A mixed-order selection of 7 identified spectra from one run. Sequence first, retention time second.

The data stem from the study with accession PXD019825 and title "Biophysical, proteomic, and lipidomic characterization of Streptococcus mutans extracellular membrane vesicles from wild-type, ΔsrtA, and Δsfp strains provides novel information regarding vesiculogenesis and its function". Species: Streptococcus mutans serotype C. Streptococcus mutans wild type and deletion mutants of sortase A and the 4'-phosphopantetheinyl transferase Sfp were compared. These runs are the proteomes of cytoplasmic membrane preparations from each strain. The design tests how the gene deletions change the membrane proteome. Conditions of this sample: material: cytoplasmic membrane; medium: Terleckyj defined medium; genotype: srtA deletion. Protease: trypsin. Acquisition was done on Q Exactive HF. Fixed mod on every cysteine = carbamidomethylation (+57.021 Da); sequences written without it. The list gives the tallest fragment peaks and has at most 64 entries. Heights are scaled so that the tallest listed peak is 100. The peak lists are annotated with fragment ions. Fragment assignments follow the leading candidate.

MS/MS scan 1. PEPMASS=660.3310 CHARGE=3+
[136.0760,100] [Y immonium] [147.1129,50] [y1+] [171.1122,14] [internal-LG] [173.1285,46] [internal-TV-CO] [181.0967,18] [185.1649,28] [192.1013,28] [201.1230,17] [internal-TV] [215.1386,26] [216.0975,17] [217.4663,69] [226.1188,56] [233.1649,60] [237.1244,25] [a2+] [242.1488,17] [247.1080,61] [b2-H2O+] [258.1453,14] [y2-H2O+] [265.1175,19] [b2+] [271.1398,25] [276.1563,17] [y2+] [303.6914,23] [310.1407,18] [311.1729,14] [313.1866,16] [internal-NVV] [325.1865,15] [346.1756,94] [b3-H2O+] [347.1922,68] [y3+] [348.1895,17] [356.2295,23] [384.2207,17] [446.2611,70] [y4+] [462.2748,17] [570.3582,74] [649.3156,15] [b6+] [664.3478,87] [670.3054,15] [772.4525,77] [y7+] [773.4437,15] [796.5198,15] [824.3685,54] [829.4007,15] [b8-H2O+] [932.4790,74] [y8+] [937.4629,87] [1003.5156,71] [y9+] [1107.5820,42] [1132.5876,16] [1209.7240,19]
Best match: YTVLGDPTEACLNVVAEK (confidence 0.99)
Likely also present: AAAGIICPWFSK/2 at m/z 660.84, with b4+ 271.1398, b5+ 384.2207, y5+ 664.3478, y6+ 824.3685, y7+ 937.4629
Recorded at 81.3 min

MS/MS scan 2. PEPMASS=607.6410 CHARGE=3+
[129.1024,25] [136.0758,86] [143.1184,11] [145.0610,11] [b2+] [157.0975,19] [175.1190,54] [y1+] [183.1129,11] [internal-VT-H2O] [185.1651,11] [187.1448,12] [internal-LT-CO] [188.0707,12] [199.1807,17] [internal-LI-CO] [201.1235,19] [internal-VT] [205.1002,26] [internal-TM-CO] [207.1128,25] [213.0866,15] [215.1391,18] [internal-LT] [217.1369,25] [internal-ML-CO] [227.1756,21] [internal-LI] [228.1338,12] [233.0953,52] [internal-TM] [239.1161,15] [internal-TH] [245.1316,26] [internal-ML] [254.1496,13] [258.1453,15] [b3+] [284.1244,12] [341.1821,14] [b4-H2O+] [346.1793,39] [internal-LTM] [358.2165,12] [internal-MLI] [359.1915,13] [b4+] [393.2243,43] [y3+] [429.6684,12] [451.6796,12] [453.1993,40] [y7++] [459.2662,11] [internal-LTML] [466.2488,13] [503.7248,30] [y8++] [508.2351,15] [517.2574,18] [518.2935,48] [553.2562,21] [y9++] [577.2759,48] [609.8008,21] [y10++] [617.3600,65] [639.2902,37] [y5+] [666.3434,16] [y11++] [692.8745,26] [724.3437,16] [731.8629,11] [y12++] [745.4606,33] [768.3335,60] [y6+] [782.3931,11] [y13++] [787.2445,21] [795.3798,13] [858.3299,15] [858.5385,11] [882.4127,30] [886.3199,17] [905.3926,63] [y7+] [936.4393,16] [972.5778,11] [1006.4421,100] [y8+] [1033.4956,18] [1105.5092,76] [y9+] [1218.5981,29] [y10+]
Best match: SGLTMLIVTHEMDFAR (confidence 0.99)
Recorded at 93.3 min

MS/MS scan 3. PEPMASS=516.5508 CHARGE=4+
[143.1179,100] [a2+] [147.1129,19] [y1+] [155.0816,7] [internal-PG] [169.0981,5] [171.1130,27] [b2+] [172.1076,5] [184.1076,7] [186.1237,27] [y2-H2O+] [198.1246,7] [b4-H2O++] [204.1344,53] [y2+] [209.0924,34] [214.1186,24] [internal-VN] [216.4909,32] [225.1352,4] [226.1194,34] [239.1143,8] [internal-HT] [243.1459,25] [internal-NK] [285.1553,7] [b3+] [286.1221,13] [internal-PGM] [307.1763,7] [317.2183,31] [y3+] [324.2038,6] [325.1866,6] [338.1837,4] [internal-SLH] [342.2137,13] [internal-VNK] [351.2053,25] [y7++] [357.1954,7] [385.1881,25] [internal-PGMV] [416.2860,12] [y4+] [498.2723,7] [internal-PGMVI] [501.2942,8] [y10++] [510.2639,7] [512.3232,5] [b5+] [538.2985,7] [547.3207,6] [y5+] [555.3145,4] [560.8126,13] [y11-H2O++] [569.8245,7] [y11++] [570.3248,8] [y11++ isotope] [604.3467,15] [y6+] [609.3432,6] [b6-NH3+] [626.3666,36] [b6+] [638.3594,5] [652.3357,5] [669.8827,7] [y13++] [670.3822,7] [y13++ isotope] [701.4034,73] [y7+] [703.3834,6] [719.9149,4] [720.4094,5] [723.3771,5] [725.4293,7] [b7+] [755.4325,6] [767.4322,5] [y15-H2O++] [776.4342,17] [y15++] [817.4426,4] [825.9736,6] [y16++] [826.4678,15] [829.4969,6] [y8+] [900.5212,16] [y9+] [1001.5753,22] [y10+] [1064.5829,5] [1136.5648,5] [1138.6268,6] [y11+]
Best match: AVNKVNVSLHTAKPGMVIGK (confidence 0.99)
Recorded at 35.0 min

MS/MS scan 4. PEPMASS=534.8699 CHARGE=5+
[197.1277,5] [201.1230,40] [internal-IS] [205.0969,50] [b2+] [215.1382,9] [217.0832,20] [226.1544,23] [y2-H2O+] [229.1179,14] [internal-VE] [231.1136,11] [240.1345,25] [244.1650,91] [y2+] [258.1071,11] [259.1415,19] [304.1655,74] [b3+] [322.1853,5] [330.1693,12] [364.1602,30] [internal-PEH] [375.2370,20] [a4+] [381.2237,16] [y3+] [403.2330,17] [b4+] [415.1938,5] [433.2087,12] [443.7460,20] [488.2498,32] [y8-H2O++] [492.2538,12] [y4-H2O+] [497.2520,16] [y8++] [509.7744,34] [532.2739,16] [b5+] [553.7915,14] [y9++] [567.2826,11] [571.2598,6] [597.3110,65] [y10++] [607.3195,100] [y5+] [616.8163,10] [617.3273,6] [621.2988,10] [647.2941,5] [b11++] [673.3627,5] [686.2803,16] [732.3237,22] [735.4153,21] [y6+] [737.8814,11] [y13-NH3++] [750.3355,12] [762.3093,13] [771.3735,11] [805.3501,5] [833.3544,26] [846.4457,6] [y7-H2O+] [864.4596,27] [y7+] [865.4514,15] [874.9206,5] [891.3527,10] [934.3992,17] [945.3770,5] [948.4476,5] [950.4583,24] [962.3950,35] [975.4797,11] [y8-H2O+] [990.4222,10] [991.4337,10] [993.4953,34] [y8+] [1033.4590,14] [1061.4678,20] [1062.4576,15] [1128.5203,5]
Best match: FGVVEFDNDRNAISIEEKPEHPK (confidence 0.99)
Recorded at 56.4 min

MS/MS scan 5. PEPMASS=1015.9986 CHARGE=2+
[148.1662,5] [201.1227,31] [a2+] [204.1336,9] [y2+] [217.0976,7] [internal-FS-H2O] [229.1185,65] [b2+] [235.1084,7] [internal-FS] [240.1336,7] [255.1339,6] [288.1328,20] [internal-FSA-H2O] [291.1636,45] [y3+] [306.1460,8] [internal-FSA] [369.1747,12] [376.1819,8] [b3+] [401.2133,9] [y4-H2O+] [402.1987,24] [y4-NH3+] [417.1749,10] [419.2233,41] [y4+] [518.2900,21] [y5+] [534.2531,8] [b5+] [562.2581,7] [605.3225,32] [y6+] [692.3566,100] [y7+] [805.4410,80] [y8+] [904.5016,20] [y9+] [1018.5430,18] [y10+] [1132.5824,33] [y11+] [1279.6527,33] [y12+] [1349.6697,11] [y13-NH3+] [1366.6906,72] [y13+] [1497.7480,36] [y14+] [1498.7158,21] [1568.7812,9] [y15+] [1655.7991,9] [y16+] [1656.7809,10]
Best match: VEFSAMSFNNVLSSVQSGK (confidence 0.99)
Recorded at 105.1 min

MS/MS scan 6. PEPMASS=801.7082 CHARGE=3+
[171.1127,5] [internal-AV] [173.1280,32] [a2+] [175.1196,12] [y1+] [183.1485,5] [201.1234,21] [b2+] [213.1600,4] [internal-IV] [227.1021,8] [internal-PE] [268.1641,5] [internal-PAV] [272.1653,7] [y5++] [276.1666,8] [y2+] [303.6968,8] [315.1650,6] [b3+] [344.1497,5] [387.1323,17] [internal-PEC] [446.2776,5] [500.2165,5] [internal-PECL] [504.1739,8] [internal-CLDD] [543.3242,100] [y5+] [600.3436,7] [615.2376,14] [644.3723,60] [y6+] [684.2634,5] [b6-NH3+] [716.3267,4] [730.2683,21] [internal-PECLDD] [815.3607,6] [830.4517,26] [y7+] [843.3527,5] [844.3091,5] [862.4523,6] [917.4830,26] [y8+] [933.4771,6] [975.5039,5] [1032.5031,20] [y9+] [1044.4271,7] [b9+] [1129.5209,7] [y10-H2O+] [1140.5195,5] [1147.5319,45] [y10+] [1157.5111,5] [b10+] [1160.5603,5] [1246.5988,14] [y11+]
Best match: SLNPECLDDIVDDSWTPAVTR (confidence 0.99)
Recorded at 110.5 min

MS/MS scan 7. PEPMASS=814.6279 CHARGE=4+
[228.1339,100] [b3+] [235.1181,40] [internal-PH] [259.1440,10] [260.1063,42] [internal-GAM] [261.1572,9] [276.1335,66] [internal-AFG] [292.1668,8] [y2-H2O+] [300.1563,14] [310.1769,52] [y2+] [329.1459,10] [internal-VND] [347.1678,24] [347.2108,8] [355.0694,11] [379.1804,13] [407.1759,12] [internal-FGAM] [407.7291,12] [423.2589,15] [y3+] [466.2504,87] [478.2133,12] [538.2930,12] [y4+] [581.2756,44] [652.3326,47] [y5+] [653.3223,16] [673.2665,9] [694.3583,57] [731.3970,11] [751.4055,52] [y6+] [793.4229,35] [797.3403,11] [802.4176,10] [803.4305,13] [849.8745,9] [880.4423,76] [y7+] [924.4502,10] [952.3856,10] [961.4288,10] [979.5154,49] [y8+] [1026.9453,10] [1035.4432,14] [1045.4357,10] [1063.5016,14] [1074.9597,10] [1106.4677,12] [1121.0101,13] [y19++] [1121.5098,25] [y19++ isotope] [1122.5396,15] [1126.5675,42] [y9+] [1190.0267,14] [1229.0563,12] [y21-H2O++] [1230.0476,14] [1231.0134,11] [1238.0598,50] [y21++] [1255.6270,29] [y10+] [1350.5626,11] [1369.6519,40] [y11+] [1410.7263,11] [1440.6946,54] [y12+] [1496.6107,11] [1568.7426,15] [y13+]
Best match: GVAFGAMFPHSTDTMHQANEFVEVNDLYK (confidence 0.99)
Recorded at 97.2 min